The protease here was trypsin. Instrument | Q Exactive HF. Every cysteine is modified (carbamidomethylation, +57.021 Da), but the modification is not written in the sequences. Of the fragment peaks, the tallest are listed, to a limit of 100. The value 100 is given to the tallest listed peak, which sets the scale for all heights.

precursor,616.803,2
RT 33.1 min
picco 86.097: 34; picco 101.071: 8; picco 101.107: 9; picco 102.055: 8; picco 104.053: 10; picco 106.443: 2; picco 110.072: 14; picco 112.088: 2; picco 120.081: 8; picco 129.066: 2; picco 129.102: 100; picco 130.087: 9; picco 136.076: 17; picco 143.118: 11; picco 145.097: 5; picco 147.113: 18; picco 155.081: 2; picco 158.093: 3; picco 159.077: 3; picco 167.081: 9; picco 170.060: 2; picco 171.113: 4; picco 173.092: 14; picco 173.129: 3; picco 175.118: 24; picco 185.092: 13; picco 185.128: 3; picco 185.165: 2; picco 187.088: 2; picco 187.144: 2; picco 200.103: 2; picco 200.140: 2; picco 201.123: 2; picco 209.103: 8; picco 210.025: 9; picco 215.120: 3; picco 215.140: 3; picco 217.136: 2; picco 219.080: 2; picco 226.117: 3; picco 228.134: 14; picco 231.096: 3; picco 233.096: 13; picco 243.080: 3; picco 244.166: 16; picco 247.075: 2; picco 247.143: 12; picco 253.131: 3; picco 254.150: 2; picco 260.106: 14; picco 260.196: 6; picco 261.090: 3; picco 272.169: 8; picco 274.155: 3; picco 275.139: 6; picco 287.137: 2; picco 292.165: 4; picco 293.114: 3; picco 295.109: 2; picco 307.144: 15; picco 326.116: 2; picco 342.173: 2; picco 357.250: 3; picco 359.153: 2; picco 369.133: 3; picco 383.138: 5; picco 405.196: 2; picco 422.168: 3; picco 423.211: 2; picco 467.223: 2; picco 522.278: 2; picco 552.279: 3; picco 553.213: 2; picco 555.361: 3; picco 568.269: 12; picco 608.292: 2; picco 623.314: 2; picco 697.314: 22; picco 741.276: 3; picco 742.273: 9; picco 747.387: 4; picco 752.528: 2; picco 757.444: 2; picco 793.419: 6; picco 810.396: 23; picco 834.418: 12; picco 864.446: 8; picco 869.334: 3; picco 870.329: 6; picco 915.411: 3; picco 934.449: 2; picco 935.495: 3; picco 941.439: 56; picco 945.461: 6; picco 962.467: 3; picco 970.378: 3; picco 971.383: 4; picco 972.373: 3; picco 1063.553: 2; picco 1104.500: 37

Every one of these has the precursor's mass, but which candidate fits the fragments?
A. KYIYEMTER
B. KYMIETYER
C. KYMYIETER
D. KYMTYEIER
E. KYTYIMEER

The answer is B. Totals of matched b and y ions: 4 for A, 8 for B, 6 for C, 6 for D and 4 for E.

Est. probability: 0.99
Peak annotations:
m/z 175.118: y1
m/z 467.223: y3
m/z 568.269: y4
m/z 697.314: y5
m/z 810.396: y6
m/z 941.439: y7
m/z 1104.500: y8
m/z 292.165: b2
m/z 158.093: y1-NH3
m/z 287.137: y2-NH3
m/z 274.155: b2-H2O
m/z 275.139: b2-NH3
m/z 405.196: b3-H2O
m/z 101.107: a1
m/z 608.292: p-NH3^2+
m/z 86.097: Imm-L/I
m/z 102.055: Imm-E
m/z 104.053: Imm-M
m/z 112.088: Imm-R-NH3
m/z 136.076: Imm-Y
Likely also present: EMTGAGMMDCK [z=2] - y1 147.113, b2 261.090, y2 307.144, y3 422.168, y4 553.213, y8 869.334, y9 970.378